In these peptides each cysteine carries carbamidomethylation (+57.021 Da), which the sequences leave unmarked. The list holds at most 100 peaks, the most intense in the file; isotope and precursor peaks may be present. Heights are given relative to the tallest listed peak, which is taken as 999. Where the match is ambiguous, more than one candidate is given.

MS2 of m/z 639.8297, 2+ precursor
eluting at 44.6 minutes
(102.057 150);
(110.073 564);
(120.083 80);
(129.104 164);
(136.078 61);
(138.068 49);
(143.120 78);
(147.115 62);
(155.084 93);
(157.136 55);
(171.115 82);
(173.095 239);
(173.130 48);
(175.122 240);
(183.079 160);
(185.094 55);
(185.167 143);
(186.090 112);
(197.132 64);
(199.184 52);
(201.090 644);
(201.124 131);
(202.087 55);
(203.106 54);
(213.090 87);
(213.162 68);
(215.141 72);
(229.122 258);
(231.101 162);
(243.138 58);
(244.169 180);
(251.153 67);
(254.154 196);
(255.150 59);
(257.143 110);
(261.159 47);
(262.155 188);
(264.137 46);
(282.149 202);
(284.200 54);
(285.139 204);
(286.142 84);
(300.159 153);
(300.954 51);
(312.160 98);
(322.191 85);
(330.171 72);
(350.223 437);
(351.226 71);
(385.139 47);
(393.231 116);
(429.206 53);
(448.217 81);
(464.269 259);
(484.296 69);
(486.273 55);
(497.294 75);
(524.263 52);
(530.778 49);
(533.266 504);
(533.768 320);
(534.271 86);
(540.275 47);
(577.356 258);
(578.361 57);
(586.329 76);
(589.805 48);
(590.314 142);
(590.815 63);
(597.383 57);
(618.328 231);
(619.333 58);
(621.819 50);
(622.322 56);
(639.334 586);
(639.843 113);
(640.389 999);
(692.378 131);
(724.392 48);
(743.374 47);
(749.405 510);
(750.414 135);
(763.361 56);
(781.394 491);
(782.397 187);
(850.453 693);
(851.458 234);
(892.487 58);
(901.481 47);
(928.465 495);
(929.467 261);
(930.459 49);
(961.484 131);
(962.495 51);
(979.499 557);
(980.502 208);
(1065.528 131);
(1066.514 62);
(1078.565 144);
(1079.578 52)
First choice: EAVETGDIAAFR
ID confidence: 99%
Runners-up: none
Modified residues: none; Formula: C55H87N15O20; Matched intensity: 36%; Protein's organism: Brochothrix thermosphacta; Observed mass: 1277.645 Da; Order taken from the database: E1-A2
Labelled peaks:
mz,ion
102.057,a1
120.083,imm F
173.095,a2
175.122,y1
183.079,b2-H2O
201.090,b2
282.149,b3-H2O
286.142,internal-GDI
300.159,b3
312.160,internal-VET-H2O
322.191,y2
330.171,internal-VET
393.231,y3
429.206,b4
464.269,y4
530.778,y10-H2O++
577.356,y5
578.361,y5 isotope
692.378,y6
749.405,y7
750.414,y7 isotope
850.453,y8
851.458,y8 isotope
961.484,y9-H2O
962.495,y9-H2O isotope
979.499,y9
980.502,y9 isotope
1078.565,y10

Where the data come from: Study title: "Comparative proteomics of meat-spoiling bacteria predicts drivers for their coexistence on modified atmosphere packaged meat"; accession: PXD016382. The protease used was trypsin. Data were collected with HCD fragmentation on Q Exactive HF-X.